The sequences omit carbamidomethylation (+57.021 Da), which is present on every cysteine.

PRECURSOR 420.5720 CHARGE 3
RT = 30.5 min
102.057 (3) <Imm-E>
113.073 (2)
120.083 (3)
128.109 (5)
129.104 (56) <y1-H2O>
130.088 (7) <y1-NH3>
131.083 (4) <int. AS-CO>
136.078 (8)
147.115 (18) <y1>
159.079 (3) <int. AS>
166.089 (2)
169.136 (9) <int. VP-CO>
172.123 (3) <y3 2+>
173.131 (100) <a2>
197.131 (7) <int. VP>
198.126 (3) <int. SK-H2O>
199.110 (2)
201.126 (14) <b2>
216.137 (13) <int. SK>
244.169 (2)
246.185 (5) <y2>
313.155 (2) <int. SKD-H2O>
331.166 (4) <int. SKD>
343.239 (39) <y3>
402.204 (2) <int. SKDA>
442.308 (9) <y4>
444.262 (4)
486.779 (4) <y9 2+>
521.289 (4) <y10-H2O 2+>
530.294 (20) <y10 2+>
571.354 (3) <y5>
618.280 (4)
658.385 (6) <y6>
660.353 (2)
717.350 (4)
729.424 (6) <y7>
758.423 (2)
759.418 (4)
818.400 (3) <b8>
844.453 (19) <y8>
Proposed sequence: SISKDASEVPVK (prob. 0.99)
PTMs: none | Mass error: +13.7 ppm | Matched intensity: 89% | Backbone bonds with an ion: 10 of 11 | Protein: DEAD-box ATP-dependent RNA helicase CshA (cshA, A0AAW8RAM1) | Location: 425-436 | Species: Carnobacterium divergens | Residues the ladder does not order: S1-I2

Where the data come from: Sample details: material: bacterial cells; medium: meat simulation medium; time: exponential growth phase. Peptides were generated by digestion with trypsin. The peptide ions were fragmented by HCD; the mass spectrometer was Q Exactive HF-X.